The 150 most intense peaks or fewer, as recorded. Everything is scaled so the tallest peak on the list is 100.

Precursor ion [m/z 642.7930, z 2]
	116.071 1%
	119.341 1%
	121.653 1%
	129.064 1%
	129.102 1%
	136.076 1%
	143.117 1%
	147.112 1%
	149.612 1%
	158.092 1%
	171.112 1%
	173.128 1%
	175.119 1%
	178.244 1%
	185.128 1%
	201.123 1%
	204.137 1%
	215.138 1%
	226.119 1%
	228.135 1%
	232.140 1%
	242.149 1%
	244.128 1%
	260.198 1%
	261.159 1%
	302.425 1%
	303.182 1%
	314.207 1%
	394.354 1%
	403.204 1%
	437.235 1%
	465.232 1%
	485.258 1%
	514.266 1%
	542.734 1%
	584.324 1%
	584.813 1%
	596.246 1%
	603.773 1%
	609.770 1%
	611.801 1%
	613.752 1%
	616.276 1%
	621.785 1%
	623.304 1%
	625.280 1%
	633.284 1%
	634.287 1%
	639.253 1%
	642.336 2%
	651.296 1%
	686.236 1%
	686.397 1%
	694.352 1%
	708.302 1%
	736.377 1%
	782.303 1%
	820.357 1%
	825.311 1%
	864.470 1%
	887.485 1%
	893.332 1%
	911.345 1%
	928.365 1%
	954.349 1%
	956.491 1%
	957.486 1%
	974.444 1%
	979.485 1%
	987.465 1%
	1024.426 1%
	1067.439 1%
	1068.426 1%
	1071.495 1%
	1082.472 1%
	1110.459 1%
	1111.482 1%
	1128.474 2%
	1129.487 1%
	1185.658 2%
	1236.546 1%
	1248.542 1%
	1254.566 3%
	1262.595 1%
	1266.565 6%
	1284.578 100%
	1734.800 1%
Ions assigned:
mz,ion
175.119,y1
232.140,y2
403.204,y5
820.357,y10
542.734,y12++
201.123,b2
314.207,b3
465.232,b4
651.296,b6
1110.459,b13
158.092,y1-NH3
616.276,y8-H2O
954.349,y11-NH3
1067.439,y12-NH3
633.284,b6-H2O
173.128,a2
437.235,a4
623.304,a6
1082.472,a13
1284.578,prec
634.287,b6-H2O isotope
Rank 1: SLLEGEGSSGGGGR, carrying a sodium ion in place of a proton (+21.982 Da) at an undetermined site
Confidence in the match: 40%

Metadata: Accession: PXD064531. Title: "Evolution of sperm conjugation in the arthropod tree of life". Conditions of this sample: organism: Cuerna striata; material: spermatostyles (pooled from several males); extract: SDS-PAGE gel slice, in-gel tryptic digest; fraction: gel slice 2. Proteolytic enzyme: trypsin. Data were collected on Orbitrap Fusion Lumos.